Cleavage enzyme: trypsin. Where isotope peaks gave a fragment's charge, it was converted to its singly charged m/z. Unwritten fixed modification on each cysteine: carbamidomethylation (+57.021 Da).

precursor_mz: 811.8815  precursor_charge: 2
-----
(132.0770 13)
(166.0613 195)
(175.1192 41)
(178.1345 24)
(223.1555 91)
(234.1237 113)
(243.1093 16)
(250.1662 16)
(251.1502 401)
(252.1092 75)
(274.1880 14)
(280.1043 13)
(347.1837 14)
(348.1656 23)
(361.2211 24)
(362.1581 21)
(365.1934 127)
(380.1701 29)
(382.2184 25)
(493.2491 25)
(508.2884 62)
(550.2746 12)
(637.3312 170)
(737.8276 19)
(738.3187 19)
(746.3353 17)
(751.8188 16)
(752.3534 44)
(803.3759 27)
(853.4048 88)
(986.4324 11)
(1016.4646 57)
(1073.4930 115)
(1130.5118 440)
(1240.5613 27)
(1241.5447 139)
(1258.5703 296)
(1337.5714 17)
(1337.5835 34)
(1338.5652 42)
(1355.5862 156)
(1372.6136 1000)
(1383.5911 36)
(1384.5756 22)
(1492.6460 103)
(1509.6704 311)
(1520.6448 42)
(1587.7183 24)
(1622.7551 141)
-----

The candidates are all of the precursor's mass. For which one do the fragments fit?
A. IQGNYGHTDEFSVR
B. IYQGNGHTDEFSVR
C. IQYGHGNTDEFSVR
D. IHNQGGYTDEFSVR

IHNQGGYTDEFSVR, listed as D.

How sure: 99%
Explained peaks: 175.1192 y1 +R | 274.1880 y2 +V | 361.2211 y3 +S | 508.2884 y4 +F | 637.3312 y5 +E | 752.3534 y6 +D | 853.4048 y7 +T | 1016.4646 y8 +Y | 1073.4930 y9 +G | 1130.5118 y10 +G | 1258.5703 y11 +Q | 1372.6136 y12 +N | 1509.6704 y13 +H | 251.1502 b2 +IH | 365.1934 b3 +N | 493.2491 b4 +Q | 550.2746 b5 +G | 986.4324 b9 | 1240.5613 y11-H2O | 1241.5447 y11-NH3 | 1355.5862 y12-NH3 | 1492.6460 y13-NH3 | 746.3353 y13-H2O 2+ | 347.1837 b3-H2O | 348.1656 b3-NH3 | 223.1555 a2 | 803.3759 parent-NH3 2+ | 1622.7551 parent | 243.1093 int NQ | 252.1092 int HN | 380.1701 int HNQ